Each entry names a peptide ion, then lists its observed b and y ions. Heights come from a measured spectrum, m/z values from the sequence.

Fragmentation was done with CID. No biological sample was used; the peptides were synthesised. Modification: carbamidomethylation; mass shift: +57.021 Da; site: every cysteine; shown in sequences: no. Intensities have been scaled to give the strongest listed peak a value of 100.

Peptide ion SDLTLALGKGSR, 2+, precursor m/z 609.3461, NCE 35
203.066	2	b2
262.151	3	y2
309.190	2	y6++
316.150	6	b3
319.172	20	y3
344.709	4	y7++
401.251	10	y8++
417.198	18	b4
447.267	15	y4
451.775	36	y9++
504.289	99	y5
508.317	100	y10++
530.282	7	b5
565.830	10	y11++
601.319	13	b6
617.373	60	y6
688.410	99	y7
714.403	9	b7
771.425	3	b8
801.494	46	y8
899.520	2	b9
902.542	25	y9
956.541	2	b10
1015.626	3	y10
1043.573	3	b11

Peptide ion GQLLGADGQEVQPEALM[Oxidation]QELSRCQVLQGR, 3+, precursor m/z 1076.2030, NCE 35
412.255	2	b4
469.277	2	b5
540.314	3	b6
552.291	2	y9++
572.352	1	y5
655.341	5	b7
712.362	3	b8
737.383	2	y12++
810.901	4	y13++
840.421	5	b9
860.441	4	y7
867.443	4	y14++
902.961	9	y15++
967.483	3	y16++
969.464	6	b10
1016.542	79	y8
1080.038	3	y18++
1103.574	2	y9
1129.573	31	y19++
1194.094	27	y20++
1196.591	12	b12
1216.658	2	y10
1258.123	16	y21++
1264.099	3	b23++
1286.634	68	y22++
1293.643	2	b13
1344.147	59	y23++
1377.663	4	b25++
1379.666	27	y24++
1408.177	100	y25++
1464.719	22	y26++
1493.723	1	b15
1498.234	3	b27++
1521.261	7	y27++
1526.745	2	b28++

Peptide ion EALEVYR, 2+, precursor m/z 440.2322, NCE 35
175.119	26	y1
201.087	4	b2
314.171	2	b3
338.182	100	y2
340.192	23	y5++
437.251	4	y3
542.282	2	b5
566.293	38	y4
679.377	9	y5

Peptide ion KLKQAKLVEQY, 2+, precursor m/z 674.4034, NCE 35
242.186	4	b2
310.140	9	y2
370.281	8	b3
390.219	1	y6++
405.782	1	b7++
425.737	3	y7++
439.182	5	y3
455.316	6	b8++
498.340	3	b4
519.837	14	b9++
538.251	5	y4
553.814	17	y9++
569.377	76	b5
583.866	100	b10++
610.356	12	y10++
651.335	15	y5
697.472	14	b6
779.430	13	y6
810.556	15	b7
850.467	17	y7
909.624	44	b8
978.525	12	y8
1038.667	35	b9
1106.620	13	y9
1166.726	1	b10
1219.704	6	y10

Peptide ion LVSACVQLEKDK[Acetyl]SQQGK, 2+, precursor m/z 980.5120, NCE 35
332.193	4	y3
371.229	2	b4
460.251	6	y4
480.759	2	y8++
531.260	10	b5
545.280	2	y9++
547.283	34	y5
564.808	1	b10++
630.328	8	b6
665.852	1	y11++
715.386	6	y12++
717.389	56	y6
750.890	4	b13++
758.387	15	b7
795.401	20	y13++
814.919	9	b14++
830.920	21	y14++
832.416	53	y7
871.471	18	b8
874.436	100	y15++
878.949	8	b15++
907.459	7	b16++
923.970	11	y16++
960.511	54	y8
1000.513	12	b9
1089.553	57	y9
1128.608	3	b10
1202.638	58	y10
1243.635	49	b11
1330.696	37	y11
1413.741	31	b12
1429.765	31	y12
1500.773	7	b13
1589.795	13	y13
1628.831	14	b14
1660.832	2	y14
1756.890	11	b15

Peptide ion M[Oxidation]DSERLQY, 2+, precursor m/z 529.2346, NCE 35
182.081	16	y1
263.070	13	b2
310.140	6	y2
350.102	3	b3
374.668	4	b6++
398.203	6	y6++
423.224	3	y3
438.698	100	b7++
479.144	4	b4
579.325	6	y4
635.245	5	b5
708.367	7	y5
748.329	21	b6
795.400	14	y6
876.388	25	b7
910.427	2	y7

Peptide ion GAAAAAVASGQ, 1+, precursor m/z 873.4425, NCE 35
271.140	3	b4
291.130	1	y3
342.177	7	b5
362.167	3	y4
413.214	29	b6
461.235	16	y5
512.283	91	b7
532.273	15	y6
583.320	95	b8
603.310	10	y7
670.352	100	b9
674.347	10	y8
727.373	86	b10
745.384	14	y9

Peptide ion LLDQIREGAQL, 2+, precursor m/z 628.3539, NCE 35
227.175	7	b2
260.160	7	y2
331.198	2	y3
342.202	6	b3
388.219	2	y4
470.261	9	b4
498.777	6	b9++
515.270	6	y9++
517.262	9	y5
562.807	100	b10++
571.812	5	y10++
583.345	18	b5
673.363	38	y6
739.446	16	b6
786.447	11	y7
868.489	8	b7
914.505	7	y8
925.510	6	b8
996.547	24	b9
1029.532	24	y9
1124.606	1	b10

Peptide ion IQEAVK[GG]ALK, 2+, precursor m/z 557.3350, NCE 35
242.150	35	b2
260.197	14	y2
331.234	10	y3
371.193	15	b3
372.242	1	y6++
392.222	19	b6++
427.740	70	b7++
442.230	9	b4
484.282	2	b8++
500.793	38	y8++
541.298	95	b5
573.372	26	y4
672.440	17	y5
743.477	29	y6
783.436	21	b6
854.473	23	b7
872.520	100	y7
967.557	19	b8
1000.579	3	y8

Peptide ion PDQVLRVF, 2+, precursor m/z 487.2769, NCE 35
166.086	48	y1
213.087	28	b2
265.155	11	y2
317.208	1	y5++
341.146	51	b3
355.203	44	b6++
381.237	13	y6++
404.737	100	b7++
421.256	38	y3
438.751	21	y7++
440.214	32	b4
534.340	69	y4
553.298	21	b5
633.408	48	y5
709.399	21	b6
761.467	51	y6
808.468	79	b7
876.494	21	y7

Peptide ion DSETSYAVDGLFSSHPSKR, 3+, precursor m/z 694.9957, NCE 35
203.066	2	b2
244.153	1	y4++
312.682	2	y5++
332.109	3	b3
390.246	1	y3
399.714	2	y7++
433.157	8	b4
473.249	2	y8++
487.299	4	y4
520.189	2	b5
529.791	2	y9++
558.301	10	y10++
615.815	29	y11++
624.358	2	y5
665.349	40	y12++
683.252	100	b6
700.868	12	y13++
711.390	4	y6
754.289	5	b7
782.399	59	y14++
798.422	5	y7
798.844	3	b15++
825.915	66	y15++
847.371	2	b16++
853.357	6	b8
876.439	90	y16++
890.887	2	b17++
940.961	49	y17++
945.490	5	y8
954.934	2	b18++
968.384	4	b9

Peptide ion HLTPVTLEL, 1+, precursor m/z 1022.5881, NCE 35
352.198	7	b3
449.251	1	b4
475.276	5	y4
548.319	16	b5
649.367	10	b6
671.397	77	y6
762.451	50	b7
772.445	35	y7
885.529	3	y8
891.493	100	b8

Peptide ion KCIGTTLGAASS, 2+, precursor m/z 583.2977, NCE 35
193.082	17	y2
264.119	9	y3
289.133	4	b2
335.156	2	y4
392.178	18	y5
402.217	22	b3
416.223	1	b8++
451.742	13	b9++
459.238	8	b4
487.260	52	b10++
505.262	15	y6
530.776	89	b11++
560.286	31	b5
606.309	21	y7
661.334	17	b6
707.357	4	y8
764.378	22	y9
774.418	57	b7
831.439	14	b8
877.463	9	y10
902.476	70	b9
973.514	100	b10
1037.493	2	y11
1060.546	3	b11